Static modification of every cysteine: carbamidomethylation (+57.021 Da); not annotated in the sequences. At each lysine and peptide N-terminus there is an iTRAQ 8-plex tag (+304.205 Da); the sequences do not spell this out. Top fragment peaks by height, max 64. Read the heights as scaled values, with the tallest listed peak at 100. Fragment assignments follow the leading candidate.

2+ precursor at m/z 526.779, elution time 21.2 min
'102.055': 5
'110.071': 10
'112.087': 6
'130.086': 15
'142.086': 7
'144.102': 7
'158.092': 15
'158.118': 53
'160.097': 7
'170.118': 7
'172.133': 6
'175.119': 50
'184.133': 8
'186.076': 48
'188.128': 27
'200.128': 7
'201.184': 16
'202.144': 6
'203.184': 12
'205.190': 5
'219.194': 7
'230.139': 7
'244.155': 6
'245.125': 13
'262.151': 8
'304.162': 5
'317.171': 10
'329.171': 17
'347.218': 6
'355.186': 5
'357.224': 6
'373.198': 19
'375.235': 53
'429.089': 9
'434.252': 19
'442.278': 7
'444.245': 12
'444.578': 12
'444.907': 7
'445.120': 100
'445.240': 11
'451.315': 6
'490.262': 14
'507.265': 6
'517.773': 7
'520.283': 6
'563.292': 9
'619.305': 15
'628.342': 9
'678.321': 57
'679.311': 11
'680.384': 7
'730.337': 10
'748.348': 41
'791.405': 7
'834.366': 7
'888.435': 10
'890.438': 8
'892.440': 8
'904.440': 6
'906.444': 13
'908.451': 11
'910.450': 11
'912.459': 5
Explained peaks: no ion series assigned
Plausible peptides: no reliable match
Precursor neutral mass: 1051.543 Da

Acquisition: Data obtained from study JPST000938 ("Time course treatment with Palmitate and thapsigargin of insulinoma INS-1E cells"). Source organism: Rattus rattus. The sample: material: INS-1E insulinoma cells; strain: INS-1E. Digest: trypsin. Spectra were recorded on LTQ Orbitrap Velos using HCD fragmentation.